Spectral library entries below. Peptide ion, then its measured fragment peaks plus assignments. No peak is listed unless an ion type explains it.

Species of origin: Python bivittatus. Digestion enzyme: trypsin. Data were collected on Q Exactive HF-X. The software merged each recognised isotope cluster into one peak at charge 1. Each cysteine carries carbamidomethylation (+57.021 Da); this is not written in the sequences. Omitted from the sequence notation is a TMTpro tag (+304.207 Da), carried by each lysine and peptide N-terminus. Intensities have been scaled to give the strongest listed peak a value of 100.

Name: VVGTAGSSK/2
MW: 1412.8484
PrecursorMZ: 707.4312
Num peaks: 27
305.214 10 intact tag
376.288 12 a1
404.283 32 b1
451.320 8 y1
475.357 2 a2
503.351 14 b2
538.352 7 y2
560.373 5 b3
625.384 5 y3
633.428 1 a4
643.409 1 b4-H2O
661.420 6 b4
682.406 12 y4
714.447 1 b5-H2O
732.458 6 b5
753.442 8 y5
789.479 4 b6
848.516 1 a7
854.494 4 y6
876.512 4 b7
893.498 1 y7-H2O
911.512 18 y7
945.535 1 b8-H2O
963.543 2 b8
992.568 1 y8-H2O
1010.580 21 y8
1413.855 100 precursor
Probability correct: 99%